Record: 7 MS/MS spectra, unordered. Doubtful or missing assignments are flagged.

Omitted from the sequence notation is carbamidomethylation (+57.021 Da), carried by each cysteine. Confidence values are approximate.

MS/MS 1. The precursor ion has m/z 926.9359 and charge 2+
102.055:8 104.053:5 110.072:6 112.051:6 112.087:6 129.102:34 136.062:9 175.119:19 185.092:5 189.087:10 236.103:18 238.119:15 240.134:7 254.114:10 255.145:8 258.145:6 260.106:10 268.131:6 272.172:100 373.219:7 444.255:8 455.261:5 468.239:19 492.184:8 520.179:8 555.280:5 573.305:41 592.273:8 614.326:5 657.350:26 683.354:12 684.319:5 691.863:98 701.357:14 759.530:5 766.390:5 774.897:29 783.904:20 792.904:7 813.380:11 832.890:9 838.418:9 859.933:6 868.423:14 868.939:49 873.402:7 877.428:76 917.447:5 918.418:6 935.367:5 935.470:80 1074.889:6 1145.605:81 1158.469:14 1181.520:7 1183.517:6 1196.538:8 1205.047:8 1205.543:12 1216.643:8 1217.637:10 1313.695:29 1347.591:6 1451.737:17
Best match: TSPSS[Phospho]PAPLPHQEATPR
Assignment confidence: good
Not ruled out: TSPS[Phospho]SPAPLPHQEATPR - speculative
The site of the modification is ambiguous.
Intensity explained: 50%; Residues whose order the peaks leave open: T1-S2, P3-S5, P8-L9
What each peak is (best match):
175.119 → y1
272.172 → y2
373.219 → y3
444.255 → y4
573.305 → y5
701.357 → y6
838.418 → y7
935.470 → y8
468.239 → y8 2+
1145.605 → y10
1216.643 → y11
1313.695 → y12
657.350 → y12 2+
832.890 → y15 2+
189.087 → b2
255.145 → y2-NH3
683.354 → y6-H2O
783.904 → y15-H3PO4 2+
268.131 → b3-H2O
258.145 → a3
185.092 → int. SP
520.179 → int. PSS[Phospho]PA
102.055 → imm. E
110.072 → imm. H
112.087 → imm. R-NH3
1217.637 → y11 M+1

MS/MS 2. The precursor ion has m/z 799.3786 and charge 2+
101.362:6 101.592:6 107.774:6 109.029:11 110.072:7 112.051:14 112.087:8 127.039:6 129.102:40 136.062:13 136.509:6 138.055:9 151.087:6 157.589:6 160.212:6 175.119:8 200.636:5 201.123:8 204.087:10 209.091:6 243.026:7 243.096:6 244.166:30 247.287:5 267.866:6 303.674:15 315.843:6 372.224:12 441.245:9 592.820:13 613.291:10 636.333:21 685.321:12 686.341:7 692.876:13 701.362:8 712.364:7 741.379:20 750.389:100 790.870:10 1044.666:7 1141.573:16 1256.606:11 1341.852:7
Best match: unassigned

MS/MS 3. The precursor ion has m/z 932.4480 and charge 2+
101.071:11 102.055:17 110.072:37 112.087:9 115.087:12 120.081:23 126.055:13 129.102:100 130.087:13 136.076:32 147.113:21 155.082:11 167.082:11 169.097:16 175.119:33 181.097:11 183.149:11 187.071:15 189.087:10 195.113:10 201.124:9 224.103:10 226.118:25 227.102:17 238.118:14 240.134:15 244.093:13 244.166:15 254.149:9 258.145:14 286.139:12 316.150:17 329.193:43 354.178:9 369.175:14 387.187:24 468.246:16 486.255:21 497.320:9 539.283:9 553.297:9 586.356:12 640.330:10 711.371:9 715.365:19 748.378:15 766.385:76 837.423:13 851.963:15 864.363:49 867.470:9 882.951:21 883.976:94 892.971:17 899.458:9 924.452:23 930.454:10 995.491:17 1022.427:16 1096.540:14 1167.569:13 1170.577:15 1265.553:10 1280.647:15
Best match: SIDAVIATASAPPSSS[Phospho]PGR
Assignment confidence: fair
Not ruled out: SIDAVIATASAPPS[Phospho]SSPGR - speculative; SIDAVIATASAPPSS[Phospho]SPGR - speculative
The site of the modification is ambiguous.
What each peak is (best match):
175.119 → y1
329.193 → y3
864.363 → y8
1022.427 → y10
1265.553 → y13
201.124 → b2
316.150 → b3
387.187 → b4
486.255 → b5
766.385 → y8-H3PO4
837.423 → y9-H3PO4
924.452 → y10-H3PO4
995.491 → y11-H3PO4
1096.540 → y12-H3PO4
1167.569 → y13-H3PO4
1280.647 → y14-H3PO4
369.175 → b4-H2O
468.246 → b5-H2O
286.139 → int. DAV
112.087 → imm. R-NH3

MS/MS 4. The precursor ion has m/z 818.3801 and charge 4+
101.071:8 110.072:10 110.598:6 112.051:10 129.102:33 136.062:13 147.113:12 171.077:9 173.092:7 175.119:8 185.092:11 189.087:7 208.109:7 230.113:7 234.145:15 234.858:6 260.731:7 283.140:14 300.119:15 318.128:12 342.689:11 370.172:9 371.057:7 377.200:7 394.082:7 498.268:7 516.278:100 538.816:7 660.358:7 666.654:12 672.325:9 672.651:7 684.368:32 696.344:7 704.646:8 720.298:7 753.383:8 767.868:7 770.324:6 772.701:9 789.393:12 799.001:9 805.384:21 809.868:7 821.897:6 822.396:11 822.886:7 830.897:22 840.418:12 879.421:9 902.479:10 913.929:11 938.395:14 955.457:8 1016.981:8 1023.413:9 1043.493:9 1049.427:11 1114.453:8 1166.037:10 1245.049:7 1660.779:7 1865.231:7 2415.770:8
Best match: not identified

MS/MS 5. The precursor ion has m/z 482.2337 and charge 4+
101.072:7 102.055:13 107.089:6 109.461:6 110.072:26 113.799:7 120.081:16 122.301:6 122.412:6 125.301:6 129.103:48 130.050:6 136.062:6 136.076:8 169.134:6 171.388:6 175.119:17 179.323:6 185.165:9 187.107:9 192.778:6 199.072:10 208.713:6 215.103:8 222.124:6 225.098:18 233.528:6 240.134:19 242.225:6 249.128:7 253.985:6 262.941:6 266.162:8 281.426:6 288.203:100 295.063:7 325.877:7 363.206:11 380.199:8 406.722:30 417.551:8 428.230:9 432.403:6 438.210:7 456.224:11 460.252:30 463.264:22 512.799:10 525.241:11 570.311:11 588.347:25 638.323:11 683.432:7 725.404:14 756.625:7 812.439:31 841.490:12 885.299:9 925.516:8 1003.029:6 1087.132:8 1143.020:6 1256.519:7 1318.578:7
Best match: QKS[Phospho]FSEDVISHKGDLR
Assignment confidence: tentative
Not ruled out: QKSFS[Phospho]EDVISHKGDLR - tentative
The site of the modification is ambiguous.
What each peak is (best match):
175.119 → y1
288.203 → y2
460.252 → y4
588.347 → y5
725.404 → y6
363.206 → y6 2+
812.439 → y7
406.722 → y7 2+
925.516 → y8
463.264 → y8 2+
512.799 → y9 2+
570.311 → y10 2+
240.134 → b2-NH3
120.081 → b2-H2O 2+
885.299 → b7-NH3
101.072 → a1
187.107 → int. DV-CO
215.103 → int. DV
225.098 → int. SH
266.162 → int. HK
438.210 → int. HKGD
102.055 → imm. E
110.072 → imm. H

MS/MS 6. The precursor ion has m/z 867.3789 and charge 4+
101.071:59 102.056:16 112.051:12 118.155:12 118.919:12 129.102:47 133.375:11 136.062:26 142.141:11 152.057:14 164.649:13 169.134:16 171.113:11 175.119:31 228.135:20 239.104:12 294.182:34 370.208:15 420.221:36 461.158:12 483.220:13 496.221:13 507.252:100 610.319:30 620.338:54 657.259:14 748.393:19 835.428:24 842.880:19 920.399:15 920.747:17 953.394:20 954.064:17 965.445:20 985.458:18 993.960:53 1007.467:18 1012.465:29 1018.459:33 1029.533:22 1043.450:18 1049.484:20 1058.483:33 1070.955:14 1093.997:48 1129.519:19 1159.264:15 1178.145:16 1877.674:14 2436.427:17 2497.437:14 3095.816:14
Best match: unassigned

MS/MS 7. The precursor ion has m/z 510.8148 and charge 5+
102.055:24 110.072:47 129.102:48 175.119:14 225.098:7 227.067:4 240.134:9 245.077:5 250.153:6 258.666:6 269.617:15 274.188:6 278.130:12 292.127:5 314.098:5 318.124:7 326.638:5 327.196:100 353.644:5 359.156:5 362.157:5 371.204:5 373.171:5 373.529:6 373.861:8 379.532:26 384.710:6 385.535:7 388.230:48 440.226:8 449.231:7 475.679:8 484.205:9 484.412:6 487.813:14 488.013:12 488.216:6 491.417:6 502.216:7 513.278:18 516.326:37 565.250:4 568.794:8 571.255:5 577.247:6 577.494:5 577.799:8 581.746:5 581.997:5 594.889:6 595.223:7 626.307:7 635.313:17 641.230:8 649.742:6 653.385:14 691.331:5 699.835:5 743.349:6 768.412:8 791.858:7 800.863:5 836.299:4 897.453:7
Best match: KDDSHS[Phospho]AEDSEDEKEDHKNVR
Assignment confidence: fair
Not ruled out: KDDS[Phospho]HSAEDSEDEKEDHKNVR - speculative
The site of the modification is ambiguous.
What each peak is (best match):
175.119 → y1
274.188 → y2
388.230 → y3
516.326 → y4
258.666 → y4 2+
653.385 → y5
327.196 → y5 2+
768.412 → y6
384.710 → y6 2+
897.453 → y7
449.231 → y7 2+
513.278 → y8 2+
577.799 → y9 2+
385.535 → y9 3+
635.313 → y10 2+
699.835 → y11 2+
743.349 → y12 2+
800.863 → y13 2+
359.156 → b3
292.127 → b5 2+
371.204 → y3-NH3
250.153 → y4-NH3 2+
440.226 → y7-H2O 2+
568.794 → y9-H2O 2+
626.307 → y10-H2O 2+
791.858 → y13-H2O 2+
326.638 → b6-H3PO4 2+
362.157 → b7-H3PO4 2+
649.742 → b12-H3PO4 2+
225.098 → int. SH
227.067 → int. ED-H2O
245.077 → int. ED
373.171 → int. DEK
502.216 → int. EDEK
102.055 → imm. E
110.072 → imm. H

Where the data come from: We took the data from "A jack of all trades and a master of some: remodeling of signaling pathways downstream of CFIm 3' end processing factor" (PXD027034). The sample was prepared from Homo sapiens. Instrument: Q Exactive HF.